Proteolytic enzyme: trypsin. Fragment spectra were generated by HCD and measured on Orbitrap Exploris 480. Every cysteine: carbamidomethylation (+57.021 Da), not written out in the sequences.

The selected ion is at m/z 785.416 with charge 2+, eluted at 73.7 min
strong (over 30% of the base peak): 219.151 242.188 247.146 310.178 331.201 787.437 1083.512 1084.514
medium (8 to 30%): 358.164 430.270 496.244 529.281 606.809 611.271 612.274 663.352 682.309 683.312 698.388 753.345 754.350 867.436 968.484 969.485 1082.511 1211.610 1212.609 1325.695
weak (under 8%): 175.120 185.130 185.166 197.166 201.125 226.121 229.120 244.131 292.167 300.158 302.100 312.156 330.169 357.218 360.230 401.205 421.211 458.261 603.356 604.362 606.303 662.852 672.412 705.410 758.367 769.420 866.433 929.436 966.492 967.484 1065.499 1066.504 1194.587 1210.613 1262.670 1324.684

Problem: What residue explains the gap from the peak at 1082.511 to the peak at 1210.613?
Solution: The spacing of 128.102 matches lysine (K), whose residue mass is 128.095.

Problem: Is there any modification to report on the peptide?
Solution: Yes. The peptide carries the following: deamidation on N10.

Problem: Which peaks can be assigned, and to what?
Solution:
310.178  y2+ +YK
496.244  y4+ +GE
611.271  y5+ +N(deam)
682.309  y6+ +A
753.345  y7+ +A
866.433  y8+ +I
967.484  y9+ +T
1082.511  y10+ +D
1210.613  y11+ +K
247.146  b2+ +FV
360.230  b3+ +L
603.356  b5+ +KD
292.167  y2-H2O+
421.211  y3-H2O+
529.281  b10-NH3++
219.151  a2+
302.100  int N(deam)GE
312.156  int DTI-H2O
330.169  int DTI
357.218  int LKD
401.205  int DTIA
458.261  int LKDT

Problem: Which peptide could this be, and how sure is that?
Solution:
  FVLKDTIAAN(deam)GEYK, 0.99

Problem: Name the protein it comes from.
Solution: Apolipophorins (A0A8R2AHC4), residues 1424 to 1437; number of other genes with the same peptide: 2.

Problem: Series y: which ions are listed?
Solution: y2, y4, y5, y6, y7, y8, y9, y10 and y11.